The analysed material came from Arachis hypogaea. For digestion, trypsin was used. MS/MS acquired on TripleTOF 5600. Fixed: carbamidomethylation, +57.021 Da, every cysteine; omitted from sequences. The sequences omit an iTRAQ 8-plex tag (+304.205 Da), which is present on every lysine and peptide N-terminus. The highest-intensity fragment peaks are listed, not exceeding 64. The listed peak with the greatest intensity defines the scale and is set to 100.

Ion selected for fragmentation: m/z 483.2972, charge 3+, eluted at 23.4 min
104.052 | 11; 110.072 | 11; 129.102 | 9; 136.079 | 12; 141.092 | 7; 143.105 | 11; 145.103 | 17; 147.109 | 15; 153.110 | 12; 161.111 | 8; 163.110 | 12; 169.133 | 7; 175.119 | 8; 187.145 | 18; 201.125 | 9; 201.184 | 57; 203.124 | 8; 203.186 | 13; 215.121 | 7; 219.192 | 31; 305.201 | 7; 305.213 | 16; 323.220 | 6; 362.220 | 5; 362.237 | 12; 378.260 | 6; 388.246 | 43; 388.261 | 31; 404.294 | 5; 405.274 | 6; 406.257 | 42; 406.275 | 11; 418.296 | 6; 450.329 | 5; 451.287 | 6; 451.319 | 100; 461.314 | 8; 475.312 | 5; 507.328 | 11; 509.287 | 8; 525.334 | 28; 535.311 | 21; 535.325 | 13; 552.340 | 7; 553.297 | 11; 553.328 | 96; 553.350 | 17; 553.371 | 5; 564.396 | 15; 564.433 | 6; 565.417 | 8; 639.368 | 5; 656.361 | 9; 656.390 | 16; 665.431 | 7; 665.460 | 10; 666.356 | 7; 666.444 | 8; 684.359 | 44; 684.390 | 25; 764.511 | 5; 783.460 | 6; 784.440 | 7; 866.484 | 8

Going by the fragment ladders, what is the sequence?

The precursor is at m/z 483.2972, its charge is 3+, and its neutral mass is 1446.870 Da.

y ions, from the C-terminus, starting at water plus a proton (19.018):
y1 451.319: +432.301 = K(+304.21)
y2 564.396: +113.077 = L/I
y3 665.460: +101.064 = T
y4 764.511: +99.051 = V
The last y ion falls 683.37 short of MH+, which corresponds to a gap, not read here

Start at 1.007 (a proton) and follow the b series from the N-terminus:
b1 406.257: +405.250 = T with the terminal +304.21
b2 553.328: +147.071 = F
b3 684.359: +131.031 = M

The spectrum is assigned to TFMVTLK, calculated mass 1446.873 Da. Caveat: nothing in these steps tells L from I.

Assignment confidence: confident
Fragment annotation: 451.319 y1, 564.396 y2, 665.460 y3, 764.511 y4, 406.257 b1, 553.328 b2, 684.359 b3, 535.311 b2-H2O, 666.356 b3-H2O, 866.484 b5-H2O, 378.260 a1, 525.334 a2, 656.361 a3, 104.052 M immonium, 305.213 tag ion